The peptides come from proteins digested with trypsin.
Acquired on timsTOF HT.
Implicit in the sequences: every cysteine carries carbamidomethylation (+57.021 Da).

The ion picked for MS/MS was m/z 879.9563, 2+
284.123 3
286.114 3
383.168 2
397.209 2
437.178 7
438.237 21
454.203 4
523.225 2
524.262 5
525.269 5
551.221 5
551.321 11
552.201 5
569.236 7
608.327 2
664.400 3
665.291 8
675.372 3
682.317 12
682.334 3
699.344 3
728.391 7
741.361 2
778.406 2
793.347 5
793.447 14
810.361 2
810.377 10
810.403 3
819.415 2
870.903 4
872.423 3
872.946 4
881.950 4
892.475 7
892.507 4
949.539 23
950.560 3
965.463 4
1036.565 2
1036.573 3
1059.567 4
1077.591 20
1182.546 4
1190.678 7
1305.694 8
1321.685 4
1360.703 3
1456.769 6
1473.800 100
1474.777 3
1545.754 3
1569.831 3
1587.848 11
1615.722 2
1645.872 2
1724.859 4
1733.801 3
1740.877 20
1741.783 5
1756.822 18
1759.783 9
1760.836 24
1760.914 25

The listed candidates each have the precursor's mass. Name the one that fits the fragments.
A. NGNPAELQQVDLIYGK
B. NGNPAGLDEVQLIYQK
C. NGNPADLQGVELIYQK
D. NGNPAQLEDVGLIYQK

Answer: C
Count the b and y ions that match: 6 for A, 10 for B, 18 for C and 10 for D.

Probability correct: 99%
Marked peaks:
438.237: y3
551.321: y4
664.400: y5
793.447: y6
892.507: y7
949.539: y8
1077.591: y9
1190.678: y10
1305.694: y11
1473.800: y13
1587.848: y14
286.114: b3
383.168: b4
454.203: b5
569.236: b6
682.317: b7
810.377: b8
1321.685: b13
1059.567: y9-18
1456.769: y13-17
728.391: y13-18^2
1569.831: y14-18
437.178: b5-17
551.221: b6-18
552.201: b6-17
665.291: b7-17
793.347: b8-17
284.123: internal PAD
397.209: internal PADL
525.269: internal PADLQ